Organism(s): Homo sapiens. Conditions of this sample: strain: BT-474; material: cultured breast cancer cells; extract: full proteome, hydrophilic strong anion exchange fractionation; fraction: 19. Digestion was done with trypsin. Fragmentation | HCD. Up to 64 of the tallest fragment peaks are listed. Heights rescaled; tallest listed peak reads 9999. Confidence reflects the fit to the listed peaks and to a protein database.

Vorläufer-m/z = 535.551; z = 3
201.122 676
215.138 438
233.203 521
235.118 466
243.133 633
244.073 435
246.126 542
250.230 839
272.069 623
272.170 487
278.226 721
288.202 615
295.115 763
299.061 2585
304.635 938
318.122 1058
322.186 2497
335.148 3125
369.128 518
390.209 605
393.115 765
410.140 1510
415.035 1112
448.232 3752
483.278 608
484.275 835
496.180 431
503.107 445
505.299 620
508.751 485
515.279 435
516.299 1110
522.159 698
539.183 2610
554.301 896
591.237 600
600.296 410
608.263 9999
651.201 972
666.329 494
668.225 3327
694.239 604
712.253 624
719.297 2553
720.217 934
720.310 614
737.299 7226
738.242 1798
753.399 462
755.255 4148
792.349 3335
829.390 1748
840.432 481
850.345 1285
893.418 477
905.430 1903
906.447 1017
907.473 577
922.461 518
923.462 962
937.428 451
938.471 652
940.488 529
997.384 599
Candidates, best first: {"[Carbamyl]-NHDEESLEC[Carbamidomethyl]LC[Carbamidomethyl]R": "99%"}
Modifications: carbamylation on the N-terminus, carbamidomethylation on C9 and carbamidomethylation on C11 | Calculated monoisotopic mass: 1603.6355 Da | Order taken from the database: N1-H2, C11-R12
Fragment matches: {"internal-SL": 201.122, "internal-LE-CO": 215.138, "internal-LE": 243.133, "b2": 295.115, "y4(2+)": 304.635, "y2-NH3": 318.122, "y2": 335.148, "b6-H2O(2+)": 369.128, "b3-NH3": 393.115, "b3": 410.140, "y3": 448.232, "b4-NH3": 522.159, "b4": 539.183, "y4-NH3": 591.237, "y4": 608.263, "b5-NH3": 651.201, "b5": 668.225, "y5-H2O": 719.297, "y5": 737.299, "b6": 755.255, "y7": 937.428, "b8": 997.384}